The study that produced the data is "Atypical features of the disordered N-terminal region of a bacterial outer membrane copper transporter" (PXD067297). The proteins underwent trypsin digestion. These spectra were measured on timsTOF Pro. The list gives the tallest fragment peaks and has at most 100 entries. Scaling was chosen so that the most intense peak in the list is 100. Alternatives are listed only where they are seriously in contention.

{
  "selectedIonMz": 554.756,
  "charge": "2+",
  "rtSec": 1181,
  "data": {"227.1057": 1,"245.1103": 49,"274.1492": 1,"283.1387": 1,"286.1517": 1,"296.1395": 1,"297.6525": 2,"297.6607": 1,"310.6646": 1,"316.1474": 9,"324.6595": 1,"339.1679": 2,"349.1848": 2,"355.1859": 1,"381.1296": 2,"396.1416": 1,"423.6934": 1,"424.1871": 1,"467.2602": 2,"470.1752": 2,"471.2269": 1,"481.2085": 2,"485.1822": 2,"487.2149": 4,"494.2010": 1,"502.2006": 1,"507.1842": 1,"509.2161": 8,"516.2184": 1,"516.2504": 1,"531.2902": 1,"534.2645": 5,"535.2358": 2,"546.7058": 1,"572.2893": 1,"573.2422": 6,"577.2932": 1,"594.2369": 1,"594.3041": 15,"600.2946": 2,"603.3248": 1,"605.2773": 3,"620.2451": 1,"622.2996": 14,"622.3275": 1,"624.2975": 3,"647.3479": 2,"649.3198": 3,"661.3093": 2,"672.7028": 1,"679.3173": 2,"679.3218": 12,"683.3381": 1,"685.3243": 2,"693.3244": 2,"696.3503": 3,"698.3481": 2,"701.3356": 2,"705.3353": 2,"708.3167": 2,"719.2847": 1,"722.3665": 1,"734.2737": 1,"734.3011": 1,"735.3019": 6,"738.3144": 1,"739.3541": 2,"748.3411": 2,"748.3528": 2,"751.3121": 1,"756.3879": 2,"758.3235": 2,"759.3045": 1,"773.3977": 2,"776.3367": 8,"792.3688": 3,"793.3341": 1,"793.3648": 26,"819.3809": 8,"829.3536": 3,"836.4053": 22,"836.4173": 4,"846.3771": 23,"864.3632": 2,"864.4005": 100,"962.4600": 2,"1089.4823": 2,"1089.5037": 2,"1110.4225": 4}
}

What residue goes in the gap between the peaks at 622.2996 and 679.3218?
Observed difference: 57.0222. Matching residue: glycine (G). Residue mass: 57.0215.

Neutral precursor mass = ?
Take the m/z, subtract 1.00728, multiply what remains by 2, and you get 1107.497 Da.

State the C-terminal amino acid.
Glutamate, i.e. E.

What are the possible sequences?
KYGC(cam)IGNAPE 99%

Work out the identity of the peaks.
b8+ = 864.4005 | y2+ = 245.1103 | b7+ = 793.3648 | b8-H2O+ = 846.3771 | a8+ = 836.4053 | a5+ = 594.3041 | b5+ = 622.2996 | b6+ = 679.3218 | y3+ = 316.1474 | b7-NH3+ = 776.3367 | b4+ = 509.2161 | y5+ = 487.2149 | b5-NH3+ = 605.2773 | b3+ = 349.1848 | y6+ = 600.2946 | b6-H2O+ = 661.3093 | y2-H2O+ = 227.1057 | b8-H2O++ = 423.6934 | b8-NH3++ = 424.1871 | int(NAP) = 283.1387

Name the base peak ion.
Peak m/z 864.4005 -> b8+: the first 8 residues (KYGCIGNA), charge 1+.